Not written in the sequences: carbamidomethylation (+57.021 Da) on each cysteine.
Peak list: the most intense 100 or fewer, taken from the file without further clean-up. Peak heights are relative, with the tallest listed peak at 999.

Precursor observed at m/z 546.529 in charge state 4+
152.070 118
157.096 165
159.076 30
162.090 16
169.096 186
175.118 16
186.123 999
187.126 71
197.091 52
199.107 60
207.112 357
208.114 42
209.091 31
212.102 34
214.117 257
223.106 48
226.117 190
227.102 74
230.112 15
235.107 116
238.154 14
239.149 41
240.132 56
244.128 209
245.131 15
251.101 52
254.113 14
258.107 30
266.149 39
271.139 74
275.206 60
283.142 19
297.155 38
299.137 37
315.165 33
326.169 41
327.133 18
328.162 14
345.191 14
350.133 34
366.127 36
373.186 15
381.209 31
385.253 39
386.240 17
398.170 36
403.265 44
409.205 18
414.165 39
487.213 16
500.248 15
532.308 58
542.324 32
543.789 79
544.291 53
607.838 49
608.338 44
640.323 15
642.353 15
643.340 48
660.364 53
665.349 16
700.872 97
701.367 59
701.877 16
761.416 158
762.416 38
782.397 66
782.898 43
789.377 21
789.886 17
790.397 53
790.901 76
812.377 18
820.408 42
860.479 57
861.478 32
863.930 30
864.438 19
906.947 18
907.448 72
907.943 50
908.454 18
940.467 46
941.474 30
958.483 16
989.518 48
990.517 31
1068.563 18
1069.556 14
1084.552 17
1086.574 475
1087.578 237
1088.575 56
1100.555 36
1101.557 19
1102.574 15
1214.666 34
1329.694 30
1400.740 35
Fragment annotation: no assignments
Matches: no confident match
Neutral mass: 2182.087 Da

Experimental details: The protein sample was treated with trypsin for digestion.